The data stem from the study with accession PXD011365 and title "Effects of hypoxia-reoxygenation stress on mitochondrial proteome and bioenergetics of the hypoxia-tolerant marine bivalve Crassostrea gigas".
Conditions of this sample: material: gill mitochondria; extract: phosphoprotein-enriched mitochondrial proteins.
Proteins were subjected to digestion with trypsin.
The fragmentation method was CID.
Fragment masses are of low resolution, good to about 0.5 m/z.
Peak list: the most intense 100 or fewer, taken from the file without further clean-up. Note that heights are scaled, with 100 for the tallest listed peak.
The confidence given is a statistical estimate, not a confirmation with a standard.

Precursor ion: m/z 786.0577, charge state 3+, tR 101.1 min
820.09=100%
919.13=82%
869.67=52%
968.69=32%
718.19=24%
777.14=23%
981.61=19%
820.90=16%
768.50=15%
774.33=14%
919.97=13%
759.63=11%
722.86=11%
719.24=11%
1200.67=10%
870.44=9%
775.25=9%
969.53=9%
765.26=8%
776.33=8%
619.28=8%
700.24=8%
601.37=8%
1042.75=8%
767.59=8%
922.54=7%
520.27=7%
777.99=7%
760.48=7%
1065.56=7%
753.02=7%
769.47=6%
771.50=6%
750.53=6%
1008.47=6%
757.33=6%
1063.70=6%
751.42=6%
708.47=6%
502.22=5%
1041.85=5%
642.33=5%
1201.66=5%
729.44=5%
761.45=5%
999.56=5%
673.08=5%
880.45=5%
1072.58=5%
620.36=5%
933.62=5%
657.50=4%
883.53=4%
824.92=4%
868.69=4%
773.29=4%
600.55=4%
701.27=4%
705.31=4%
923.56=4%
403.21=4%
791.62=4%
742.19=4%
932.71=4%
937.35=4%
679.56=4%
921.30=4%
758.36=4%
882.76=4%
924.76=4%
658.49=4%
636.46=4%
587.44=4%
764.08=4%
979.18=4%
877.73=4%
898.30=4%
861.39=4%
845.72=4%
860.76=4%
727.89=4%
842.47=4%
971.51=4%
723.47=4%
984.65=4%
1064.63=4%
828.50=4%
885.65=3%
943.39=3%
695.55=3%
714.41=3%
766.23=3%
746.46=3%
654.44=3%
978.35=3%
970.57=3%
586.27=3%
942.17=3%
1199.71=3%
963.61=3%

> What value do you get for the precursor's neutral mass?
Taking the proton mass 1.00728 off the m/z and then multiplying by 3 gives 2355.151 Da.

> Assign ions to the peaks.
mz,ion
971.51,y9
820.09,y15²⁺
869.67,y16²⁺
919.13,y17²⁺
968.69,y18²⁺
520.27,b5
619.28,b6
922.54,b9
601.37,b6-H2O
700.24,b7-H2O
718.19,b7 or y13²⁺
701.27,b7-H2O iso1
923.56,b9 iso1

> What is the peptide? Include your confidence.
GDTFVVVGFYNDASVQPGNNKK (high)

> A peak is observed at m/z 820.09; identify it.
Peak at m/z 820.09, assigned y15²⁺: the last 15 residues (GFYNDASVQPGNNKK), charge 2+.

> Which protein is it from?
Profilin (CGI_10009537, K1PRV7), residues 96 to 117.

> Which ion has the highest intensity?
The peak at m/z 820.09 is the ion y15²⁺, which here means the last 15 residues (GFYNDASVQPGNNKK), charge 2+.